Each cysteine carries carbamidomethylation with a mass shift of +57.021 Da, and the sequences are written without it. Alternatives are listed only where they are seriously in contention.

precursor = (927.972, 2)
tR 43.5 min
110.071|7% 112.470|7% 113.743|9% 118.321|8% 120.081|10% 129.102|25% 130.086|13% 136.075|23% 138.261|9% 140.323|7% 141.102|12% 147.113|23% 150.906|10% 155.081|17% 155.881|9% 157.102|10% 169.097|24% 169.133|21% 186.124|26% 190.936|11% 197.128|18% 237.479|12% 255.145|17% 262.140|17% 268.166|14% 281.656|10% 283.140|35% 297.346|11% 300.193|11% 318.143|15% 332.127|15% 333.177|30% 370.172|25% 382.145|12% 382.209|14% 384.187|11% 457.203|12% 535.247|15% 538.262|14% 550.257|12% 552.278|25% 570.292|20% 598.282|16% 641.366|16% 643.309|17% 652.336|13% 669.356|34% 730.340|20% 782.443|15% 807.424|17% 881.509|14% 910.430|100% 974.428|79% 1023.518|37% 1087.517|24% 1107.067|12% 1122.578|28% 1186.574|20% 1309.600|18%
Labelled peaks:
120.081,immonium F
129.102,y1-H2O
130.086,y1-NH3
136.075,immonium Y
147.113,y1
169.133,a2
197.128,b2
262.140,y2
268.166,b3
283.140,int(PAN)
300.193,int(SIV)
332.127,int(PM(+15.99)S)
333.177,y3
370.172,int(PANS)
382.145,int(M(+15.99)SF)
382.209,b4
457.203,int(PANSS)
538.262,b6-H2O
570.292,int(PANSSI)
643.309,y5
652.336,b7-NH3
669.356,b7
730.340,y6
881.509,b9
910.430,y8-CH4SO
974.428,y8
1023.518,y9-CH4SO
1087.517,y9
1122.578,y10-CH4SO
1186.574,y10
Top hit: VPANSSIVLPM(+15.99)SFYADK
Confidence: strong, 90%
Could also be: VPANSSIVLP(+15.99)MSFYADK - very weak, 5%
Mods: oxidation on M11
Chemical formula: C84H131N19O26S
Share of listed intensity explained: 66%
Measured neutral mass: 1853.929 Da

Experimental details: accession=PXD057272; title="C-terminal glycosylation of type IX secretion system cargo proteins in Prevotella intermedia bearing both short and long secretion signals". Sample source (organism): Prevotella intermedia ATCC 25611 = DSM 20706. Experimental condition: strain: ATCC 25611; medium: brain-heart infusion and tryptic soy broth with hemin, vitamin K and cysteine; time: 24 h growth. The peptides result from digestion with trypsin. Note that the instrument was Orbitrap Fusion Lumos.